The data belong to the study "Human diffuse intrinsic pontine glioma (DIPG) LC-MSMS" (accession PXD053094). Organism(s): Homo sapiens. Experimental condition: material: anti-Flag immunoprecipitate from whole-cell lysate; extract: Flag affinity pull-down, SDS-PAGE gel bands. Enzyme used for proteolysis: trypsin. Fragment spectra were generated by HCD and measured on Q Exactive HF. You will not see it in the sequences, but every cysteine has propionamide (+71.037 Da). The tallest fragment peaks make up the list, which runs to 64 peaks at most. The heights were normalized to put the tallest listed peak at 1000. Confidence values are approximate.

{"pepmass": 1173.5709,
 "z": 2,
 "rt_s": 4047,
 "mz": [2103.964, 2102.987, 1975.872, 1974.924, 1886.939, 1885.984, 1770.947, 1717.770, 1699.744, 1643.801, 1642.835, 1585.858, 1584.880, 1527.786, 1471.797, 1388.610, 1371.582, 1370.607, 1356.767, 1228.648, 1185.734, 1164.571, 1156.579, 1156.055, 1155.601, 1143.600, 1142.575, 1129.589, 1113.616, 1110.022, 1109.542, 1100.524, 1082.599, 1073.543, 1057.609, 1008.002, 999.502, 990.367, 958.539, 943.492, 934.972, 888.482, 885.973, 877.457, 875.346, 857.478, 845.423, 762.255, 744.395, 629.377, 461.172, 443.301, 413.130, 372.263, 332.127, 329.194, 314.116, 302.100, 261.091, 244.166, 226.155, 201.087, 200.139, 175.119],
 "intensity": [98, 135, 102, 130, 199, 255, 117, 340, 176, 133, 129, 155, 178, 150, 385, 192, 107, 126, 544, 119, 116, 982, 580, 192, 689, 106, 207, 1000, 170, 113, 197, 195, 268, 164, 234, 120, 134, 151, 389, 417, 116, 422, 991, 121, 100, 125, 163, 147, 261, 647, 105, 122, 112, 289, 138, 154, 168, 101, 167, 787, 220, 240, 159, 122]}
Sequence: EAMEDGEIDGNKVTLDWAKPK
Confidence: very strong
Mods: none | Elemental formula: C101H160N26O36S | Theoretical neutral mass: 2345.1209 Da | Error: +2.7 ppm | Intensity explained: 64% | Backbone bonds with an ion: 16 of 20 | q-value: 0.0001 | Protein's organism: Homo sapiens | Precursor neutral mass: 2345.127 Da | Order not shown by the fragments: E1-A2, G6-E7, G10-K12
Assignments: 200.139: int AK; 201.087: b2; 226.155: y2-H2O; 244.166: y2; 261.091: int ME; 302.100: int EDG; 314.116: b3-H2O; 332.127: b3; 372.263: y3; 443.301: y4; 461.172: b4; 629.377: y5; 744.395: y6; 762.255: b7; 857.478: y7; 875.346: b8; 877.457: y16-NH3 2+; 885.973: y16 2+; 934.972: y17-NH3 2+; 943.492: y17 2+; 958.539: y8; 990.367: b9; 999.502: y18-NH3 2+; 1008.002: y18 2+; 1057.609: y9; 1073.543: y19 2+; 1100.524: b20 2+; 1164.571: precursor-H2O 2+; 1356.767: y12; 1370.607: b13-H2O; 1371.582: b13-NH3; 1388.610: b13; 1471.797: y13; 1584.880: y14; 1699.744: b16-H2O; 1717.770: b16; 1770.947: y16; 1885.984: y17; 2102.987: b19